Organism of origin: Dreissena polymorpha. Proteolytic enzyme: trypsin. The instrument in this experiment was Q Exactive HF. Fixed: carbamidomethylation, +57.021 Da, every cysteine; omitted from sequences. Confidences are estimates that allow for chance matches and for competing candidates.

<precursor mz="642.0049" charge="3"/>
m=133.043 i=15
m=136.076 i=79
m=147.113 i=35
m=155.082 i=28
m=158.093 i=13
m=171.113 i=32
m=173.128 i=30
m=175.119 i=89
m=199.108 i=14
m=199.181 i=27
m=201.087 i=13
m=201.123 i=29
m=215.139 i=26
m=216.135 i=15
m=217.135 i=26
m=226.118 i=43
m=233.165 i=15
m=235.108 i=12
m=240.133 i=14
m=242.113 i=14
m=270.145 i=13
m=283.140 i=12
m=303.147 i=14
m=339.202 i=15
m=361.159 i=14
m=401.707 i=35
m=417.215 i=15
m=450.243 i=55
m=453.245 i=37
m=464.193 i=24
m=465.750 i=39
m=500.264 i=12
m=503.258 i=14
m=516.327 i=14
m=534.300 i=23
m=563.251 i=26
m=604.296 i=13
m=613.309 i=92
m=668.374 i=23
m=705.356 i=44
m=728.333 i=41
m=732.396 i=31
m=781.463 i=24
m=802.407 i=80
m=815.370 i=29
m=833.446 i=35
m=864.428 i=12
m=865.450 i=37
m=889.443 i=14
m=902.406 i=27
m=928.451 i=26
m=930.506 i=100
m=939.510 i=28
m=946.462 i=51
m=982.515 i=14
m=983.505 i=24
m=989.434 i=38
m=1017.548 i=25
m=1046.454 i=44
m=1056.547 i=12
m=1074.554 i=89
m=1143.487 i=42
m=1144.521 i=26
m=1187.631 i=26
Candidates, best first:
- K(+43.01)MKSISFIGSPTTDNVR (prob. 0.80)
- (+43.01)-KMKSISFIGSPTTDNVR (prob. 0.05)
These differ only in where the modification sits.
From protein: Reelin (DPMN_004902, A0A9D4RW06)
Position in protein: 1011-1027
Precursor neutral mass: 1922.993 Da
Identified fragments under the best match:
m=133.043 i=15 = n/a
m=136.076 i=79 = n/a
m=147.113 i=35 = n/a
m=155.082 i=28 = n/a
m=158.093 i=13 = y1-17
m=171.113 i=32 = n/a
m=173.128 i=30 = n/a
m=175.119 i=89 = y1
m=199.108 i=14 = n/a
m=199.181 i=27 = n/a
m=201.087 i=13 = n/a
m=201.123 i=29 = n/a
m=215.139 i=26 = n/a
m=216.135 i=15 = n/a
m=217.135 i=26 = n/a
m=226.118 i=43 = n/a
m=233.165 i=15 = n/a
m=235.108 i=12 = n/a
m=240.133 i=14 = n/a
m=242.113 i=14 = int GSP
m=270.145 i=13 = n/a
m=283.140 i=12 = n/a
m=303.147 i=14 = b2
m=339.202 i=15 = n/a
m=361.159 i=14 = n/a
m=401.707 i=35 = y7(2+)
m=417.215 i=15 = n/a
m=450.243 i=55 = n/a
m=453.245 i=37 = n/a
m=464.193 i=24 = n/a
m=465.750 i=39 = n/a
m=500.264 i=12 = b4-18
m=503.258 i=14 = y4
m=516.327 i=14 = n/a
m=534.300 i=23 = n/a
m=563.251 i=26 = n/a
m=604.296 i=13 = y5
m=613.309 i=92 = n/a
m=668.374 i=23 = n/a
m=705.356 i=44 = y6
m=728.333 i=41 = n/a
m=732.396 i=31 = n/a
m=781.463 i=24 = n/a
m=802.407 i=80 = y7
m=815.370 i=29 = n/a
m=833.446 i=35 = n/a
m=864.428 i=12 = n/a
m=865.450 i=37 = b7
m=889.443 i=14 = y8
m=902.406 i=27 = n/a
m=928.451 i=26 = y9-18
m=930.506 i=100 = n/a
m=939.510 i=28 = n/a
m=946.462 i=51 = y9
m=982.515 i=14 = n/a
m=983.505 i=24 = n/a
m=989.434 i=38 = n/a
m=1017.548 i=25 = b9-18
m=1046.454 i=44 = n/a
m=1056.547 i=12 = n/a
m=1074.554 i=89 = n/a
m=1143.487 i=42 = n/a
m=1144.521 i=26 = n/a
m=1187.631 i=26 = n/a